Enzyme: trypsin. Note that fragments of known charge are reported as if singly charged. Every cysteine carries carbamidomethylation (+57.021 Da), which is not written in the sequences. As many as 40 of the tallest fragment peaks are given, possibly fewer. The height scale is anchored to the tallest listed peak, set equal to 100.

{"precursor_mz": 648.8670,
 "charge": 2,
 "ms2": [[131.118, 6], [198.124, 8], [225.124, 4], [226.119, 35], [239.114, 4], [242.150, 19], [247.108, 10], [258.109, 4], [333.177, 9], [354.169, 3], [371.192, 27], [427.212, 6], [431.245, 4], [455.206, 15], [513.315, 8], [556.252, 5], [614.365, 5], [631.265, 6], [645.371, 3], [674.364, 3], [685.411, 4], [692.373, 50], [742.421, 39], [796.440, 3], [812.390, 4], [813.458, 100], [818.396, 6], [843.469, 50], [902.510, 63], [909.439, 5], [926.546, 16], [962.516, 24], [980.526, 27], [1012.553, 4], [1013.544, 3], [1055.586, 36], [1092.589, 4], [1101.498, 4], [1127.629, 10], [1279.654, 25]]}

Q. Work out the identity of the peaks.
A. b2-NH3 at 225.124; b2 at 242.150; b3-NH3 at 354.169; b3 at 371.192; y5 at 645.371; y7-NH3 at 796.440; y7 at 813.458; y8 at 926.546; y9 at 1055.586

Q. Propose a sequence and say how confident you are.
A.
1. LQELPATIQQR, 0.95

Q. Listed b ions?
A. b2 and b3.

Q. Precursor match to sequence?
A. The m/z should be 648.8672 in theory, so the error is -0.2 ppm.